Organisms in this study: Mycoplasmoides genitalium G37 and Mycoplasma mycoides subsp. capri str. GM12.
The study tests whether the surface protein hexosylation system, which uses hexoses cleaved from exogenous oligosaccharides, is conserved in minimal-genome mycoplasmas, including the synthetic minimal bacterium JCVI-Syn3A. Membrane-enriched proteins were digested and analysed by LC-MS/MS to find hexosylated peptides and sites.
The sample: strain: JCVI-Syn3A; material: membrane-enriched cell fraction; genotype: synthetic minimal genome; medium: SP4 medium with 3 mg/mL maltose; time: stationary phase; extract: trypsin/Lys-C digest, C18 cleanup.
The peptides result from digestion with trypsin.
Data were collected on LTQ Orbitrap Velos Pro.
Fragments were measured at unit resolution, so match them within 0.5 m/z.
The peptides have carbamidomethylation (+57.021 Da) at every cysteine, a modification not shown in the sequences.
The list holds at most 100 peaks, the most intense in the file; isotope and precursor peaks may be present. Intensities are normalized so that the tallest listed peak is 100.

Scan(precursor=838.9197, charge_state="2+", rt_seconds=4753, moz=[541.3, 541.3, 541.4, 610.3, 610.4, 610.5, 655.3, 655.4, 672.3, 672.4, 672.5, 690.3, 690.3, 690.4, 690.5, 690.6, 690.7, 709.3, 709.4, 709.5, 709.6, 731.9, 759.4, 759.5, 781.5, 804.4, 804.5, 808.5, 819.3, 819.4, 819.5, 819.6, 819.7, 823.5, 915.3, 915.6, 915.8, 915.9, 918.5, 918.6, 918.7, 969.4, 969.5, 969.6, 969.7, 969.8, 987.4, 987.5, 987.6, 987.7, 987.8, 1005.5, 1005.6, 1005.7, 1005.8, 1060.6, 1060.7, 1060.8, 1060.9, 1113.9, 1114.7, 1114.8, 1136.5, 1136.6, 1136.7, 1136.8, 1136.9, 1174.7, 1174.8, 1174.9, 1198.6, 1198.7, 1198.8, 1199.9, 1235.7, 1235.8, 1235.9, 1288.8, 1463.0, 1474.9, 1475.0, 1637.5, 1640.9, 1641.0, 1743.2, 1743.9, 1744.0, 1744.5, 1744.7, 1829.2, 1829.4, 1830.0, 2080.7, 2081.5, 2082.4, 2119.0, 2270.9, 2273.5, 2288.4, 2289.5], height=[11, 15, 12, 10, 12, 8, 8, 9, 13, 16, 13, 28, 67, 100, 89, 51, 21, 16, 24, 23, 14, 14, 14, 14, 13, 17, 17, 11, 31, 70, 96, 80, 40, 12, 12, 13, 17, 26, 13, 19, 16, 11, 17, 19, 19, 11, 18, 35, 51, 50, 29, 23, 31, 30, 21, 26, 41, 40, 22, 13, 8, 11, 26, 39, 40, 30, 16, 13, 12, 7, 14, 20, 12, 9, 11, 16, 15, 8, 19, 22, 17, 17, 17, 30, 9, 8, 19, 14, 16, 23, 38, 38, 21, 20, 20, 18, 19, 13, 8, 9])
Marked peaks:
690.4  y_7
819.5  y_8
918.6  y_9
1005.6  y_10
1136.7  y_11
1235.8  y_12
781.5  y_15²⁺
541.3  b_5
672.4  b_6
759.5  b_7
987.6  b_9
1288.8  b_12
655.4  b_6-NH3
969.6  b_9-H2O
What it could be:
* DNVLVMSVEPGFGGQK (prob. 0.90)
Modifications: none
Elemental formula: C73H117N19O24S
Monoisotopic mass: 1675.8240 Da
Precursor error: +0.5 ppm
Matched intensity: 19%
Bonds covered: 8 of 15
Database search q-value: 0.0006
Neutral mass: 1675.825 Da
Stretches of unproven order: N2-L4, P10-F12, G13-K16